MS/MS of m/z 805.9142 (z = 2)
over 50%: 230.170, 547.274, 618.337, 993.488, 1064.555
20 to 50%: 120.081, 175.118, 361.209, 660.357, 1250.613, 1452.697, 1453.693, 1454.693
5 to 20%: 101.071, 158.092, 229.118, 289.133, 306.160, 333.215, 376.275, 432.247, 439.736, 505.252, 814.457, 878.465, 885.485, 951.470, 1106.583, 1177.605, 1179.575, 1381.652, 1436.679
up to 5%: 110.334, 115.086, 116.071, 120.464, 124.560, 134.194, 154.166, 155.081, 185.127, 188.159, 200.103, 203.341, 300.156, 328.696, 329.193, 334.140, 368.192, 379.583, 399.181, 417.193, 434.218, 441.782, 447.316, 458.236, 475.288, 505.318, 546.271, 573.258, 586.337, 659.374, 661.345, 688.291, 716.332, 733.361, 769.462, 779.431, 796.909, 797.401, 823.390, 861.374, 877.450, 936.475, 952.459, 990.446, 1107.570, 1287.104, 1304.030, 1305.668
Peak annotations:
175.118: y(1) +R
306.160: y(2) +M
434.218: y(3) +Q
505.252: y(4) +A
618.337: y(5) +L
733.361: y(6) +D
951.470: y(8) +FA
1064.555: y(9) +L
1179.575: y(10) +D
1250.613: y(11) +A
361.209: b(1) +(+229.16)-M
432.247: b(2) +A
547.274: b(3) +D
660.357: b(4) +L
878.465: b(6) +FA
993.488: b(7) +D
1106.583: b(8) +L
1177.605: b(9) +A
1305.668: b(10) +Q
158.092: y(1)-NH3
289.133: y(2)-NH3
417.193: y(3)-NH3
716.332: y(6)-NH3
333.215: a(1)
796.909: precursor-H2O++
797.401: precursor-NH3++
185.127: LA internal
200.103: AQ internal
229.118: DL internal
300.156: ADL internal
334.140: FAD internal
101.071: immonium Q
120.081: immonium F
230.170: cleaved tag
First choice: (+229.16)-MADLFADLAQMR, 0.99
PTMs: a TMT 6/10/11-plex tag on the N-terminus
Mass error: -1.3 ppm
Intensity explained: 71%
Cleavages seen: 10 of 11
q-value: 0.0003

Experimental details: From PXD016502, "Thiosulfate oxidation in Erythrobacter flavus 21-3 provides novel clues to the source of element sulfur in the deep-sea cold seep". Organism(s): Qipengyuania flava. Recorded for this sample: strain: 21-3; genome: CP032228; material: cells; genotype: wild type; medium: 2216E marine broth in artificial seawater. The proteins were cleaved with trypsin. Instrument used: Q Exactive Plus. Fragmentation used: HCD.